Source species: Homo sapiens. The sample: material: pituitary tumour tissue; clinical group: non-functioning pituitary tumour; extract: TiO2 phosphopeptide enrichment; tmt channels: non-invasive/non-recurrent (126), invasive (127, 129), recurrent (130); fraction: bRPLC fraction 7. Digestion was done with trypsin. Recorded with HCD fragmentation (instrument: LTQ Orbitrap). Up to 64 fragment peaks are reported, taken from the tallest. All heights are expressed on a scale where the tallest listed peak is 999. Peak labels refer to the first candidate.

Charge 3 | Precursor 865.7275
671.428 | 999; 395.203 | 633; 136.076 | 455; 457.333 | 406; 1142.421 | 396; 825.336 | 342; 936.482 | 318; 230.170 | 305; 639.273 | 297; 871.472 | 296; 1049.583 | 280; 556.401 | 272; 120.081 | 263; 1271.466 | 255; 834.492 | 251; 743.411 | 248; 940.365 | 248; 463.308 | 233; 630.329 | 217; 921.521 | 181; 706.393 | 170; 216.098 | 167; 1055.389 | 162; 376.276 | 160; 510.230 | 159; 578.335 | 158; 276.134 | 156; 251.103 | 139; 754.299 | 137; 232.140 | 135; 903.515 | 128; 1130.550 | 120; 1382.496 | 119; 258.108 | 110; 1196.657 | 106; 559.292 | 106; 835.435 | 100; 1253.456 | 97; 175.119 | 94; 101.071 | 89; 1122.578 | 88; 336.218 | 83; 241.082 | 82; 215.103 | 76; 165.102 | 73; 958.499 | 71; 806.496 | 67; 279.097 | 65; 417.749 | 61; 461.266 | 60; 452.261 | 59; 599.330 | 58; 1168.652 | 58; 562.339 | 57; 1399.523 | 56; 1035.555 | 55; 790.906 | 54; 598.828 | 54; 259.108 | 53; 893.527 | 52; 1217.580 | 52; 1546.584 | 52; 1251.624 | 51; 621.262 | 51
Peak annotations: 101.071 (imm(Q)), 120.081 (imm(F)), 136.076 (imm(Y)), 175.119 (y(1)), 215.103 (internal VD), 216.098 (internal SQ), 230.170 (whole tag), 232.140 (y(2)), 251.103 (internal YS), 258.108 (internal QE), 276.134 (internal QF), 279.097 (internal DY), 336.218 (b(4)(2+)), 395.203 (y(3)), 417.749 (b(5)(2+)), 452.261 (b(6)-H2O(2+)), 457.333 (b(2)), 461.266 (b(6)(2+)), 510.230 (y(4)), 556.401 (b(3)), 598.828 (b(8)(2+)), 599.330 (b(8)(2+) 13C), 621.262 (y(5)-H2O), 639.273 (y(5)), 671.428 (b(4)), 754.299 (y(6)), 806.496 (a(5)), 825.336 (y(7)), 834.492 (b(5)), 893.527 (a(6)), 903.515 (b(6)-H2O), 921.521 (b(6)), 940.365 (y(8)), 1049.583 (b(7)), 1055.389 (y(9)), 1142.421 (y(10)), 1168.652 (a(8)), 1196.657 (b(8)), 1253.456 (y(11)-H2O), 1271.466 (y(11)), 1382.496 (y(12)-NH3), 1399.523 (y(12)), 1546.584 (y(13))
Interpretation: K[+229.1629]VVDYSQFQESDDADEDYGR, near certain
Modified residues: a TMT 6/10/11-plex tag on K1 | Calculated monoisotopic mass: 2594.1612 Da | Precursor error: -0.2 ppm | Share of listed intensity explained: 75% | Backbone bonds with an ion: 18 of 19 | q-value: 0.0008 | Protein's organism: Homo sapiens | Observed mass: 2594.161 Da | Stretches of unproven order: K1-V2